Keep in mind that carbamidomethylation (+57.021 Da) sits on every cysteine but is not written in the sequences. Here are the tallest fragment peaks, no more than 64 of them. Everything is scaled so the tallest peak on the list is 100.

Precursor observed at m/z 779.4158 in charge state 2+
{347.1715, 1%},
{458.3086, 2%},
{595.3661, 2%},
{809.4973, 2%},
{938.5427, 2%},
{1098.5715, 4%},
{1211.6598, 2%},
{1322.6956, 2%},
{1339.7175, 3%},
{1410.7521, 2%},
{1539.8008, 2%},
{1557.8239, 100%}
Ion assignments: 458.31 y4, 595.37 y5 +H, 809.50 y6 +K(+86.04), 938.54 y7 +E, 1098.57 y8 +C, 1211.66 y9 +L, 1339.72 y10 +Q, 1410.75 y11 +A, 347.17 b3 +FAQ, 1322.70 y10-NH3, 1557.82 prec
Proposed peptides:
1. FAQLCEK(+86.04)HGILR [probable]
Modified residues: hydroxyisobutyrylation on K7
Chemical formula: C69H112N20O19S
Calculated monoisotopic mass: 1556.8133 Da
Intensity explained: 98%
Observed mass: 1556.817 Da
Order not fixed by the main ion series: G9-R12

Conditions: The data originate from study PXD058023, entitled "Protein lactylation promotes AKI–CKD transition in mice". The specimen is from Mus musculus. Recorded for this sample: material: kidney. Peptides were generated by digestion with trypsin. Analysis was carried out on timsTOF Pro. Fragments with a clear isotope pattern were recalculated as singly charged ions.